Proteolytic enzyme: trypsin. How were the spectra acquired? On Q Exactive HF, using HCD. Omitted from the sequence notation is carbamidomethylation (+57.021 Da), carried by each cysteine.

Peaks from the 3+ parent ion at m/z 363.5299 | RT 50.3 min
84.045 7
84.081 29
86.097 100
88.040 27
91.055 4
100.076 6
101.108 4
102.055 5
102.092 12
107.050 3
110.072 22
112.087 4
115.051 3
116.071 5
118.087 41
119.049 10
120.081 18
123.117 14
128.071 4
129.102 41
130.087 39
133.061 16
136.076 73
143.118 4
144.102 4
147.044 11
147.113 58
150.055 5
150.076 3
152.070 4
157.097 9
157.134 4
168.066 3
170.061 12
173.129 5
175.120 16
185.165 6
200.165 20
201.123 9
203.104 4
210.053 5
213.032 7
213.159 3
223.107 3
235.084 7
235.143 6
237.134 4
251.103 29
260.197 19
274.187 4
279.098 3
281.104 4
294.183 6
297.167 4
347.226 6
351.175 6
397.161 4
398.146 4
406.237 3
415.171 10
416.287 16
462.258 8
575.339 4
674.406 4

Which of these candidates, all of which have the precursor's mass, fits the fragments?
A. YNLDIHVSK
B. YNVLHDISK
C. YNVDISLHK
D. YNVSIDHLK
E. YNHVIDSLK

It is E, YNHVIDSLK.

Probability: 0.99
Peak annotations:
147.113: y1
260.197: y2
347.226: y3
462.258: y4
575.339: y5
674.406: y6
406.237: y7²⁺
415.171: b3
129.102: y1-H2O
130.087: y1-NH3
397.161: b3-H2O
398.146: b3-NH3
173.129: int. SL-CO
185.165: int. VI-CO
201.123: int. SL
213.159: int. VI
237.134: int. HV
351.175: int. NHV
84.081: immonium K-NH3
86.097: immonium L/I
88.040: immonium D
101.108: immonium K
110.072: immonium H
136.076: immonium Y